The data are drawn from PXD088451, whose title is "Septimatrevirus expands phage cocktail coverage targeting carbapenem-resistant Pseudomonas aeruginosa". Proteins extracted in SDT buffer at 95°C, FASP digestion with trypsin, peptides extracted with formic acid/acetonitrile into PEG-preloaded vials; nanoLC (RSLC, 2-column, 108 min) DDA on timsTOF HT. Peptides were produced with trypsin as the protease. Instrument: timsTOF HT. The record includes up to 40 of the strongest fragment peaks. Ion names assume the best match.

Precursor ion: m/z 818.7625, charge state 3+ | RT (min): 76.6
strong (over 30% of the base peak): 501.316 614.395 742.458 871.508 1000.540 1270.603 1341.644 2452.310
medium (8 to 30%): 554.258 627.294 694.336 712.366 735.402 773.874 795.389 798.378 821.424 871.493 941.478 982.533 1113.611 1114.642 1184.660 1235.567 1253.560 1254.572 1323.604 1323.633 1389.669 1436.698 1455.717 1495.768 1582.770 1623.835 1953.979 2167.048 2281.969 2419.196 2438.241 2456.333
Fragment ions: y4 (501.316); y5 (614.395); b6 (712.366); y6 (742.458); b7-H2O (795.389); y14++ (821.424); y7 (871.493); b8 (941.478); y8-H2O (982.533); y8 (1000.540); y9 (1113.611); y10 (1184.660); b11-NH3 (1253.560); b11-NH3 iso1 (1254.572); b11 (1270.603); b12-H2O (1323.633); b12 (1341.644); b13-H2O (1436.698); y13-H2O (1495.768); y14-H2O (1623.835); b17 (1953.979); b19 (2167.048)
ID: QQLDNLTQSNQALEEQINVLR 0.99
Modifications: none
Theoretical neutral mass: 2453.2510 Da
Intensity explained: 64%
Cleavages seen: 11 of 20
Residues the ladder does not order: Q1-L6, S9-Q11, N18-V19, L20-R21